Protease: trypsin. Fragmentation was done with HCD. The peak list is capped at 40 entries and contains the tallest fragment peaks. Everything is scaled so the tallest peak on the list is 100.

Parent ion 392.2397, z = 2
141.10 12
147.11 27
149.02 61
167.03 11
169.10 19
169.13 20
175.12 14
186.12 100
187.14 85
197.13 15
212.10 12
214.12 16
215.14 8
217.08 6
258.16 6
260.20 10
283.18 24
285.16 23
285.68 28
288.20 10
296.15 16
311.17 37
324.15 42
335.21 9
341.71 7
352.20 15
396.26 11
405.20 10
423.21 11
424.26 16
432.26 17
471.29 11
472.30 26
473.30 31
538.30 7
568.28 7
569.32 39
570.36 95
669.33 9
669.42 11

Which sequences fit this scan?
- NVPGGVLK - 98%

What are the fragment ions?
147.11 (y1), 260.20 (y2), 570.36 (y6), 285.68 (y6(2+)), 214.12 (b2), 311.17 (b3), 186.12 (a2), 283.18 (a3), 169.13 (int. VP-CO), 197.13 (int. VP), 212.10 (int. PGG), 424.26 (int. PGGVL)

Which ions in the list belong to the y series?
y1, y2 and y6.

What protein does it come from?
Cullin-7 (Cul7, Q8VE73), residues 1510 to 1517.

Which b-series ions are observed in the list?
b2 and b3.

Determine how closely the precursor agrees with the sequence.
The calculated m/z is 392.2398, so the error is -0.2 ppm.